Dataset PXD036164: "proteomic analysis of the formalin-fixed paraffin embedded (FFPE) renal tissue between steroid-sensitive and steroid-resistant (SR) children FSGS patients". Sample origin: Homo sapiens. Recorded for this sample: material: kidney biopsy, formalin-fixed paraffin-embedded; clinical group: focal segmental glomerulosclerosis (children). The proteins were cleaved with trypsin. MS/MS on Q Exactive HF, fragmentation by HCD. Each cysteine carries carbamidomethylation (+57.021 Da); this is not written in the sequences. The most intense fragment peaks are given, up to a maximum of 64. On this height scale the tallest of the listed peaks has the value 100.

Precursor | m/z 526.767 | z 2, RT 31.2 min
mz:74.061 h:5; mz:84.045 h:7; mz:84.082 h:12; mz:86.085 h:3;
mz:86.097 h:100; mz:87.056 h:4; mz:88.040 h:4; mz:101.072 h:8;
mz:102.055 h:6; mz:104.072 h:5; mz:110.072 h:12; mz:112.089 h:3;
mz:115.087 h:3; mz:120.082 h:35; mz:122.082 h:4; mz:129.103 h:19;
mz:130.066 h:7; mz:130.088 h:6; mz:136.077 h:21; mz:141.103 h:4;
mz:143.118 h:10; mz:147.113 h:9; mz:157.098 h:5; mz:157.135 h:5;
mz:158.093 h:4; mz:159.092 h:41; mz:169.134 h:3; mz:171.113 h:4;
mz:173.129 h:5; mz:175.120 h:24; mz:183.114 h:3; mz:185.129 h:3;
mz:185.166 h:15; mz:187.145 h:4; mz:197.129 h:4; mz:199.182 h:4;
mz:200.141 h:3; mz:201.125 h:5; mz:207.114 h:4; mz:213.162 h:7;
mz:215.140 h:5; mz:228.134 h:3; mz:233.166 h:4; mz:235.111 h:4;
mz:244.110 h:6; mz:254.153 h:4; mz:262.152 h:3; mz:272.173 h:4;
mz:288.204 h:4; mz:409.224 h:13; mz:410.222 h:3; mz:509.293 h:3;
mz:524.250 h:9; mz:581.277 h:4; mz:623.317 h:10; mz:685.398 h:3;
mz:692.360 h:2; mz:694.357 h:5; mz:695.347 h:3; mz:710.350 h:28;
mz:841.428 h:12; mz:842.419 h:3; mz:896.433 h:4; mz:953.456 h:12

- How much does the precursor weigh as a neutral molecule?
  Evaluating 2 × (m/z − 1.00728) gives 1051.519 Da.

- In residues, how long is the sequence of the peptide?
  A total of 9 residues.

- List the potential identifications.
  VGWSVDFSR
Certainty: secure

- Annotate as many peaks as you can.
  175.12 (y1), 262.15 (y2), 409.22 (y3), 524.25 (y4), 623.32 (y5), 710.35 (y6), 896.43 (y7), 953.46 (y8), 157.10 (b2), 158.09 (y1-NH3), 129.10 (a2), 88.04 (imm(D)), 112.09 (imm(R-NH3)), 120.08 (imm(F)), 159.09 (imm(W))

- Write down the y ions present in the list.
  y1, y2, y3, y4, y5, y6, y7 and y8.

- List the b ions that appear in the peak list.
  b2.